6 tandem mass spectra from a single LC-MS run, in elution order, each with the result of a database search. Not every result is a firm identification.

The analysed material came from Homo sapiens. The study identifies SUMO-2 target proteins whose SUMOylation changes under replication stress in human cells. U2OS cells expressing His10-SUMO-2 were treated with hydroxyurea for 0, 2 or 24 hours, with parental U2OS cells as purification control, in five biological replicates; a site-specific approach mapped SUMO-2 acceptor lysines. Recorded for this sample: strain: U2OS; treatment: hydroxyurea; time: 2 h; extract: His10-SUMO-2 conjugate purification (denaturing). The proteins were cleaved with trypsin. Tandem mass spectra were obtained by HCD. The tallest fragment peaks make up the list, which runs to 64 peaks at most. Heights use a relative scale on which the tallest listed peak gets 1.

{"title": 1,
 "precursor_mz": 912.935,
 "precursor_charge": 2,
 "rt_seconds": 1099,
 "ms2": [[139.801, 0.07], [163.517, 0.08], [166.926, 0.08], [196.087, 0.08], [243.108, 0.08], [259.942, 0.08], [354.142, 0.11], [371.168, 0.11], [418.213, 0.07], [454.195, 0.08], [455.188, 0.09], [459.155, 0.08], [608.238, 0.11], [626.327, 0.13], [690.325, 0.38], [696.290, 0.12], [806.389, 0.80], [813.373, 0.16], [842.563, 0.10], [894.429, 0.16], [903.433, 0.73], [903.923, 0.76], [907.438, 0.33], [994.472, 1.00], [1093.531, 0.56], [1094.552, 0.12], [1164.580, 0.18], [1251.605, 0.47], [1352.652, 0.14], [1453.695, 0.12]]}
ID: QNQTTSAVSTPASSETSK selected as M+1
Confidence in the match: 90%
Other possibilities: n/a
Explained intensity: 76%; Protein match: E3 SUMO-protein ligase RanBP2 (RANBP2, P49792); Residues the ladder does not order: Q1-N2, P11-K18
Interpreted peaks: 994.47 y_10, 806.39 y_8, 903.92 parent-NH3 2+, 903.43 parent-H2O 2+, 1093.53 y_11, 1251.61 y_13, 907.44 y_9, 1164.58 y_12, 813.37 b_8-NH3, 1352.65 y_14, 1453.70 y_15, 354.14 b_3-NH3, 371.17 b_3, 455.19 b_4-NH3, 243.11 b_2

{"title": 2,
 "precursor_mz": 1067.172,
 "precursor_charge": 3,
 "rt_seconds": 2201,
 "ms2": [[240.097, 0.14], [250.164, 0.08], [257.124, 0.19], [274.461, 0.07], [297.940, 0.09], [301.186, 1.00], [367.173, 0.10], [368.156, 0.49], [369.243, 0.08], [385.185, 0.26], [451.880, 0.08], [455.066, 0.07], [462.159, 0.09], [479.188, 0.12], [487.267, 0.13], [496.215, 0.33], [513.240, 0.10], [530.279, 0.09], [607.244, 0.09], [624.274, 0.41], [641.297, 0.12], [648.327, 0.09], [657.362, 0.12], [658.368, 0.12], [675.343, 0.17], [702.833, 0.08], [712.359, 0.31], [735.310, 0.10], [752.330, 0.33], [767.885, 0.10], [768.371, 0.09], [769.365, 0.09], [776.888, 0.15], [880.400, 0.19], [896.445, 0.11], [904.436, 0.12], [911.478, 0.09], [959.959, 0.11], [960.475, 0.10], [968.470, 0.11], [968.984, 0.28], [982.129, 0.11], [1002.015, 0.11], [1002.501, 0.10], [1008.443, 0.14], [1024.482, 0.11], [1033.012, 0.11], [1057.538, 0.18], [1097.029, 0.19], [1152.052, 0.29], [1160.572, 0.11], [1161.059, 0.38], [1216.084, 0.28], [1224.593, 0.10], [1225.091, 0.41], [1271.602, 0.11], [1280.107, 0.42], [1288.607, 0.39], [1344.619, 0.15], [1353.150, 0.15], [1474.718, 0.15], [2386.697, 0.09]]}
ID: (pyro)-QQQQQQQQQQQQQQQQQQHVTSWPGK
Confidence in the match: 99%
Other possibilities: n/a
Explained intensity: 61%; Protein match: Vascular endothelial zinc finger 1 (VEZF1, Q14119); Residues the ladder does not order: Q1-Q2, H19-V20, T21-S22, P24-K26
Interpreted peaks: 301.19 y_3, 368.16 b_3, 1280.11 y_21-NH3 2+, 624.27 b_5, 1288.61 y_21 2+, 496.22 b_4, 752.33 b_6, 712.36 y_12 2+, 1152.05 y_19-NH3 2+, 1216.08 y_20-NH3 2+, 385.19 int(QQQ), 257.12 int(QQ), 880.40 b_7, 675.34 y_6, 1008.44 b_8, 240.10 b_2, 487.27 y_4, 904.44 y_15 2+, 479.19 b_4-NH3, 968.47 y_16 2+, 1160.57 y_19 2+, 959.96 y_16-NH3 2+, 1224.59 y_20 2+, 735.31 b_6-NH3, 513.24 int(QQQQ), 767.89 y_13-NH3 2+, 911.48 y_8, 607.24 b_5-NH3, 648.33 y_11 2+

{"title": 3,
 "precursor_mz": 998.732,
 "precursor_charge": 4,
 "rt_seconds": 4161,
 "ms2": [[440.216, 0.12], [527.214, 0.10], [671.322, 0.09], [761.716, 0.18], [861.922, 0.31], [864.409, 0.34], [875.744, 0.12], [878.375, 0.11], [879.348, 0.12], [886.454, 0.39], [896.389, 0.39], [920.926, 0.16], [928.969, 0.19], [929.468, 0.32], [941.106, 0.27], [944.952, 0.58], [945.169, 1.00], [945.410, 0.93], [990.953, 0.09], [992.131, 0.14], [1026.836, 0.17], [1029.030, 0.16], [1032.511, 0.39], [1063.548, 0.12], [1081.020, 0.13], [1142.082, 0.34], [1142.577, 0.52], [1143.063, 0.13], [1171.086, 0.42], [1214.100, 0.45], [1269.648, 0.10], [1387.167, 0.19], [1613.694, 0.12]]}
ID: FYSQQNQPNLDTQSGPESLLNSQSPESKPQTPSQTK selected as M+1
Confidence in the match: 60%
Other possibilities: n/a
Interpreted peaks: 1142.58 y_21 2+ iso1, 1214.10 y_23 2+, 896.39 b_7, 886.45 y_8, 1032.51 y_29 3+, 1142.08 y_21 2+, 929.47 y_17 2+ iso1, 928.97 y_17 2+, 761.72 y_21 3+, 1029.03 y_19 2+, 440.22 int(PNLD), 879.35 b_7-NH3, 878.38 b_7-H2O

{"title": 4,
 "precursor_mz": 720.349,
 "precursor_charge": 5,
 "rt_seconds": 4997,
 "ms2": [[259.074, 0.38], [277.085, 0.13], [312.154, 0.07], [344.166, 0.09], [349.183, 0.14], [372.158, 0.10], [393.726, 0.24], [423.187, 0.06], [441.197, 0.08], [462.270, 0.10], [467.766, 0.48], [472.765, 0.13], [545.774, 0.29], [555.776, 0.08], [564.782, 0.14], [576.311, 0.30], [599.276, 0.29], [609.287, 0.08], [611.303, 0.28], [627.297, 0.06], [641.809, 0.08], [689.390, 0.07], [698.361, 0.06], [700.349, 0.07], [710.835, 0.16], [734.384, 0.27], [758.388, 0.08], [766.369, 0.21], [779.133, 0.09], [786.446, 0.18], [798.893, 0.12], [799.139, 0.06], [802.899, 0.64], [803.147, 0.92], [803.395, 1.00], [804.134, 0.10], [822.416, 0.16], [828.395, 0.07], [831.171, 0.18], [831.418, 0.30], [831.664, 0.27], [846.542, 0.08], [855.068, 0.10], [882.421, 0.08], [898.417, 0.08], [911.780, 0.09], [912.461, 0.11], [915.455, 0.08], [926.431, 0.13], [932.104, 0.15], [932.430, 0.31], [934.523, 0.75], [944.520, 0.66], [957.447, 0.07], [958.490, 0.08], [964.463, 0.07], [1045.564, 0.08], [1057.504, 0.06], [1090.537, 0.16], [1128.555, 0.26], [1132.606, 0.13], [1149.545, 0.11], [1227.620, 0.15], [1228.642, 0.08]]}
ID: EM(ox)LPGALHGELHPSEGPWGAPREDMTPLNLSSR
Confidence in the match: 90%
Other possibilities: n/a
Explained intensity: 21%; Protein match: Protein Wiz (WIZ, O95785); Residues the ladder does not order: E1-M2, L3-L7, G9-H12, P13-P17, G19-A20, R22-T26, S31-R33
Interpreted peaks: 259.07 b_2-H2O, 576.31 y_5, 393.73 y_7 2+, 766.37 y_21 3+, 786.45 y_7, 822.42 y_15 2+, 1090.54 b_21 2+, 349.18 y_3, 277.09 b_2, 798.89 b_15-H2O 2+, 372.16 b_3-H2O, 462.27 y_4, 911.78 y_25 3+, 758.39 y_13 2+, 915.46 y_16 2+, 957.45 y_26 3+, 689.39 y_6

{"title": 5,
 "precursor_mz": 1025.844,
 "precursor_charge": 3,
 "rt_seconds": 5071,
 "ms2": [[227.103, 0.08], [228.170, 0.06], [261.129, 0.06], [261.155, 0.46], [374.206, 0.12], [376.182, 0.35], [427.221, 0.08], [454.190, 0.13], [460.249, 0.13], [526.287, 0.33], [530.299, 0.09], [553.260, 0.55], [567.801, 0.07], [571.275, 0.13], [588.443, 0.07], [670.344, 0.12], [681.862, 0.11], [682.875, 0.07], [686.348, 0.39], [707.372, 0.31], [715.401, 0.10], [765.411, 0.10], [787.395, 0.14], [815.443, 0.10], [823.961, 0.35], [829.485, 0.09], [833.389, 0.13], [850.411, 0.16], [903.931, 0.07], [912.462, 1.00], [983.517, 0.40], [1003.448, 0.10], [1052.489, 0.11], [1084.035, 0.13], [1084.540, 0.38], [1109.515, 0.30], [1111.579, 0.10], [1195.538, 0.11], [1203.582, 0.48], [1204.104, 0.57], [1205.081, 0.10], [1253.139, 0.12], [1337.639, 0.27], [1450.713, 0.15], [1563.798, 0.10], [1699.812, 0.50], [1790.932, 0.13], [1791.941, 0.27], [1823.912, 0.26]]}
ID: (carb)-TPETVVPAAPELQPSTSTDQPVTPEPTSR
Confidence in the match: 90%
Other possibilities: n/a
Explained intensity: 37%; Protein match: Mediator of DNA damage checkpoint protein 1 (MDC1, Q14676); Residues the ladder does not order: T1-V5, P7-A9, P10-Q13, P14-D19, P21-V22, P24-E25, P26-R29
Interpreted peaks: 553.26 b_5-H2O, 1699.81 y_16, 1203.58 y_23 2+, 983.52 y_9, 686.35 y_6, 526.29 int(PETVV), 850.41 y_16 2+, 787.40 y_7, 571.28 b_5, 1084.04 y_20 2+, 454.19 b_4-H2O, 460.25 y_4, 670.34 b_6, 1253.14 y_24 2+, 1111.58 y_10, 427.22 int(PETV)

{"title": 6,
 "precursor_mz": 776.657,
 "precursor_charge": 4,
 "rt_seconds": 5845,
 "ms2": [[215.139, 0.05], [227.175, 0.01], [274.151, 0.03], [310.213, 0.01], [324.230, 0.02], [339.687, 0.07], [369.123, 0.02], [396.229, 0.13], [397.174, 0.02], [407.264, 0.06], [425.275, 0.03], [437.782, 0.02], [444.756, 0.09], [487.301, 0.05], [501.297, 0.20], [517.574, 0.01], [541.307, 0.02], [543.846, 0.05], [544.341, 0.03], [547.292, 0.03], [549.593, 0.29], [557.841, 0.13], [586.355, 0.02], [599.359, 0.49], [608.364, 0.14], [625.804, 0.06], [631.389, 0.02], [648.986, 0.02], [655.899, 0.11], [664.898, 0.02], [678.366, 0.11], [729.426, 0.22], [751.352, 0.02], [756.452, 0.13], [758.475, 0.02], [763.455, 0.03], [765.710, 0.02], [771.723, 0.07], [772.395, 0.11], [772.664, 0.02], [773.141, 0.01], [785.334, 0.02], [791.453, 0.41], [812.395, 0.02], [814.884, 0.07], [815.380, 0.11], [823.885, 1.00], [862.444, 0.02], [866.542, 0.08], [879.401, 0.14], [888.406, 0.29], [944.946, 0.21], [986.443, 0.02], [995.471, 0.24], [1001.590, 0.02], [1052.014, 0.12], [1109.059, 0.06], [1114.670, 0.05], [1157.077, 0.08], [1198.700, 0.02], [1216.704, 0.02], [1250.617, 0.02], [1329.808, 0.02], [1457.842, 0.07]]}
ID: (carb)-LRVEHLPLLTIEPPSDSSVDLSDRSER
Confidence in the match: 90%
Other possibilities: n/a
Explained intensity: 87%; Protein match: IQ motif and SEC7 domain-containing protein 1 (IQSEC1, Q6DN90); Residues the ladder does not order: L1-E4, P13-D16, S17-D20, L21-D23, R24-R27
Interpreted peaks: 823.89 y_15 2+, 599.36 b_10-H2O 2+, 791.45 b_6, 888.41 y_16 2+, 549.59 y_15 3+, 995.47 y_18 2+, 729.43 b_12 2+, 944.95 y_17 2+, 501.30 b_8 2+, 879.40 y_16-H2O 2+, 608.36 b_10 2+, 396.23 b_6 2+, 557.84 b_9 2+, 1052.01 y_19 2+, 772.40 parent-NH3 4+, 678.37 b_5, 655.90 b_11-H2O 2+, 815.38 y_15-NH3 2+, 444.76 b_7 2+, 1157.08 y_21 2+, 1457.84 b_12, 814.88 y_15-H2O 2+, 339.69 b_5 2+, 771.72 y_21 3+, 625.80 y_11 2+, 215.14 int(LT), 1114.67 b_9, 425.28 int(PLLT), 547.29 y_4, 274.15 y_4 2+, 763.46 a_6, 1001.59 b_8, 862.44 y_7, 397.17 int(PPSD), 324.23 int(LPL), 664.90 b_11 2+, 541.31 b_4, 1198.70 b_10-NH3, 227.18 int(LL)